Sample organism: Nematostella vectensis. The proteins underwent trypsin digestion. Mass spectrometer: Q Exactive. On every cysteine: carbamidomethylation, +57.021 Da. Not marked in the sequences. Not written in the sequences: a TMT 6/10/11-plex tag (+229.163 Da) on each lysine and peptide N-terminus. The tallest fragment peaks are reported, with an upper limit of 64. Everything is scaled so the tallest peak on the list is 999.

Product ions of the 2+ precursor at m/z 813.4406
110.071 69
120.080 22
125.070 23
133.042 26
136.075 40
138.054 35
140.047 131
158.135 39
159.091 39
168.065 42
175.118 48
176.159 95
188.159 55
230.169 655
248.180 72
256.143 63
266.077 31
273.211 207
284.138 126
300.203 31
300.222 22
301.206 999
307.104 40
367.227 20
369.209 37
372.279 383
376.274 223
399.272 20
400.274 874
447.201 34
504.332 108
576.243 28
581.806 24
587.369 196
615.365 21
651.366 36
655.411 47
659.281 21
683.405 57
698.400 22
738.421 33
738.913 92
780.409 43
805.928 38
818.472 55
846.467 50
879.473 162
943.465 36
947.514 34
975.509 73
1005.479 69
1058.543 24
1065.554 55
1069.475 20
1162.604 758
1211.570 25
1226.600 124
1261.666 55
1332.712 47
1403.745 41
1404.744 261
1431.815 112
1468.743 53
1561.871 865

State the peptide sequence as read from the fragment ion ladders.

The precursor ion (m/z 813.4406, charge 2+) has a neutral mass of 1624.867 Da.

The y series is read from the C-terminus and starts from water plus a proton (19.018):
y1 376.274: +357.256 = K(+229.16)
y2 504.332: +128.058 = Q
y3 651.366: +147.034 = M(+15.99)
y4 780.409: +129.043 = E
y5 943.465: +163.056 = Y
y7 1226.600: +283.135 = a gap that could be P + W
From the end of the y ladder to the whole peptide (MH+): 399.27 = a gap that could be A + V, or G + L/I, after taking off the terminal +229.16

In the b series, reading runs from the N-terminus and begins at a proton (1.007):
b1 301.206: +300.199 = A with the terminal +229.16
b2 400.274: +99.068 = V
b4 683.405: +283.131 = a gap that could be P + W
b5 846.467: +163.062 = Y
b6 975.509: +129.042 = E
Subtracting water and the last b ion from MH+: 632.35 = a gap (residues unknown)

Reading, N- to C-terminus: AV<gap 283.131>YEM(+15.99)QK (unresolved stretches are given as masses).

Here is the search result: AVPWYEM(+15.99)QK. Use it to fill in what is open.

The gap of 283.131 is PW, calculated 283.132.
The peptide's calculated mass is 1624.869 Da.

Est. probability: 0.99
Annotation:
imm. Y	136.075
imm. W	159.091
cleaved tag	230.169
internal PW-CO	256.143
a(1)	273.211
internal PW	284.138
b(1)	301.206
a(2)	372.279
y(1)	376.274
b(2)	400.274
internal PWY	447.201
y(2)	504.332
internal PWYE	576.243
y(3)-CH4SO	587.369
y(3)	651.366
a(4)	655.411
b(4)	683.405
y(4)	780.409
a(5)	818.472
b(5)	846.467
y(5)-CH4SO	879.473
y(5)	943.465
a(6)	947.514
b(6)	975.509
b(7)-CH4SO	1058.543
y(6)-CH4SO	1065.554
y(7)-CH4SO	1162.604
y(7)	1226.600
y(8)-CH4SO	1261.666